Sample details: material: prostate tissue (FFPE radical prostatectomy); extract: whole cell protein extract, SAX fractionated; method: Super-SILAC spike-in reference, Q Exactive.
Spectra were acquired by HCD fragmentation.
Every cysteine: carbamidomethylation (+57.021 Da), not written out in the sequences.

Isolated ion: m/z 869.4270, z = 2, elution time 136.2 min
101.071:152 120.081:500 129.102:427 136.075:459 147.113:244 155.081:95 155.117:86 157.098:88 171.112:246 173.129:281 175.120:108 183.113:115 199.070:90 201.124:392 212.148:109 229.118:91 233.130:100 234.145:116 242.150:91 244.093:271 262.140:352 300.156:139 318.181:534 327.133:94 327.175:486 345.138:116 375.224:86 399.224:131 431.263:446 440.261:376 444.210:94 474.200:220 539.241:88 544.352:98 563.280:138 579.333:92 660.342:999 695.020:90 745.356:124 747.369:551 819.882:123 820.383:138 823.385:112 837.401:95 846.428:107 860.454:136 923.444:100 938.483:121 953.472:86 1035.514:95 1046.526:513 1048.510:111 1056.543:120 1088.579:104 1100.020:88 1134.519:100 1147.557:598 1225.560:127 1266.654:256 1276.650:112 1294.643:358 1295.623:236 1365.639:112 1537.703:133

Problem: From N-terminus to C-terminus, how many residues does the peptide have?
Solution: Its length is 17 residues.

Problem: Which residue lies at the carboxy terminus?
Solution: D, aspartate.

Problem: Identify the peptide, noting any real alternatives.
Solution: VTN(+0.98)GAFTGEISPGMIKD (99%)

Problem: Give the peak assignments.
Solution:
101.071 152 ?
120.081 500 F immonium
129.102 427 ?
136.075 459 ?
147.113 244 ?
155.081 95 int. PG
155.117 86 ?
157.098 88 ?
171.112 246 ?
173.129 281 a2
175.120 108 ?
183.113 115 b2-H2O
199.070 90 ?
201.124 392 b2
212.148 109 ?
229.118 91 ?
233.130 100 ?
234.145 116 ?
242.150 91 ?
244.093 271 int. N(+0.98)GA
262.140 352 y2
300.156 139 int. GEI
318.181 534 ?
327.133 94 ?
327.175 486 ?
345.138 116 int. TN(+0.98)GA
375.224 86 y3
399.224 131 ?
431.263 446 ?
440.261 376 ?
444.210 94 b5
474.200 220 ?
539.241 88 ?
544.352 98 ?
563.280 138 y5
579.333 92 ?
660.342 999 y6
695.020 90 ?
745.356 124 ?
747.369 551 y7
819.882 123 y16(2+)
820.383 138 y16(2+)+i
823.385 112 ?
837.401 95 ?
846.428 107 ?
860.454 136 y8
923.444 100 ?
938.483 121 ?
953.472 86 ?
1035.514 95 ?
1046.526 513 y10
1048.510 111 ?
1056.543 120 ?
1088.579 104 ?
1100.020 88 ?
1134.519 100 ?
1147.557 598 y11
1225.560 127 ?
1266.654 256 ?
1276.650 112 y12-H2O
1294.643 358 y12
1295.623 236 ?
1365.639 112 ?
1537.703 133 y15

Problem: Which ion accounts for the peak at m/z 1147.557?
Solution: For m/z 1147.557, the assignment is y11: the last 11 residues (TGEISPGMIKD), charge 1+.

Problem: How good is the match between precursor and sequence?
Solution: The computed m/z is 869.4218; the error is therefore +5.9 ppm.

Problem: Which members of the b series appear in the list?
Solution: b2 and b5.